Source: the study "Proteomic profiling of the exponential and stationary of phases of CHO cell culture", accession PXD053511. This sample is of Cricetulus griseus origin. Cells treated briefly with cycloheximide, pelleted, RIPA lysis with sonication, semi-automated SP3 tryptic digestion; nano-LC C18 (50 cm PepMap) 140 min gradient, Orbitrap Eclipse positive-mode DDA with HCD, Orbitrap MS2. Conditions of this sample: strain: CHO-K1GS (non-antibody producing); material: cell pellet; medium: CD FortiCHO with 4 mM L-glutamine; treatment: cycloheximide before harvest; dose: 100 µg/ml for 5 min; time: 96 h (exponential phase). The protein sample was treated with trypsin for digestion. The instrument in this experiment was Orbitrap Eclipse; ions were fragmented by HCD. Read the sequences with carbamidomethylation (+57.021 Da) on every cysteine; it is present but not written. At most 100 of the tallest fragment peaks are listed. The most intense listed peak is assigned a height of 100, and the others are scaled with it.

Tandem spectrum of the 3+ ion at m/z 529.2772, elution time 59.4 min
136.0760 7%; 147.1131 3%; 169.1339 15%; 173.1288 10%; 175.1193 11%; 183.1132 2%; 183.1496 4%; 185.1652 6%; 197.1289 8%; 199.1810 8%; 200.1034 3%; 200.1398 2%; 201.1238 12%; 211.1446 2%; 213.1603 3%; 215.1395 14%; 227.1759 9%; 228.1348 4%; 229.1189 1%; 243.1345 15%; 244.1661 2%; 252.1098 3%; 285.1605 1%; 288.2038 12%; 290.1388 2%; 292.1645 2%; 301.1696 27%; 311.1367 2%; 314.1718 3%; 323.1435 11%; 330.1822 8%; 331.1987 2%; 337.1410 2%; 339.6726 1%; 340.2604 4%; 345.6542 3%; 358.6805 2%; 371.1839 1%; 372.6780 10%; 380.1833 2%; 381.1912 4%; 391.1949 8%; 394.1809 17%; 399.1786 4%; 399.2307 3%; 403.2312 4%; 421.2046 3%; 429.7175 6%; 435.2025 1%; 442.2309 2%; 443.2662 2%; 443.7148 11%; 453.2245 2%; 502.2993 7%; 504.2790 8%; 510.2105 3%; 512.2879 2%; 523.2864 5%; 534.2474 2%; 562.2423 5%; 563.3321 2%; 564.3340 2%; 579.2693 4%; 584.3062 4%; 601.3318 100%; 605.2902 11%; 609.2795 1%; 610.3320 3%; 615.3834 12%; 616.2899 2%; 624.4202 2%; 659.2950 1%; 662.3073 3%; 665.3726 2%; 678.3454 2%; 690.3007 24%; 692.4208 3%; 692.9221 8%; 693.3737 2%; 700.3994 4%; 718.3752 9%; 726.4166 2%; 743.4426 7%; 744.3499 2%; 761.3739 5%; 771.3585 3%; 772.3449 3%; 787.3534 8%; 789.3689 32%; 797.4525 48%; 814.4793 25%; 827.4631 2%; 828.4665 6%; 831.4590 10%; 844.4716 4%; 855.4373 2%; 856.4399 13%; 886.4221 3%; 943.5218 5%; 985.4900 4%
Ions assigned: y1 at 175.1193 | y3 at 391.1949 | y4 at 504.2790 | y5 at 601.3318 | y5 2+ at 301.1696 | y6 at 700.3994 | y7 at 797.4525 | y7 2+ at 399.2307 | b3 at 252.1098 | b4 at 399.1786 | b5 at 562.2423 | b6 at 690.3007 | b6 2+ at 345.6542 | b7 at 789.3689 | b8 at 886.4221 | b8 2+ at 443.7148 | b9 at 985.4900 | y5-NH3 at 584.3062 | y5-H2O 2+ at 292.1645 | b6-NH3 2+ at 337.1410 | b7-H2O at 771.3585 | b7-NH3 at 772.3449 | b8-NH3 2+ at 435.2025 | a4 at 371.1839 | a5 at 534.2474 | a6 at 662.3073 | a7 at 761.3739 | internal VP-CO at 169.1339 | internal PL-CO at 183.1496 | internal VP at 197.1289 | internal QV-CO at 200.1398 | internal PL at 211.1446 | internal LT at 215.1395 | internal QV at 228.1348 | imm. Y at 136.0760
Shortlist:
- GGHFYQVPVPLTDR, 0.99
Formula: C73H108N20O20 | Theoretical neutral mass: 1584.8049 Da | Share of listed intensity explained: 52% | Cleavages seen: 10 of 13 | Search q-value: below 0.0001 | Measured neutral mass: 1584.810 Da
Likely interfering peptide: LEAQLVDLR [z=2] - b2 at 243.1345 | y2 at 288.2038 | b3 at 314.1718 | y3 at 403.2312 | b4 at 442.2309 | y4 at 502.2993 | y5 at 615.3834 | y6 at 743.4426 | y7 at 814.4793 | y8 at 943.5218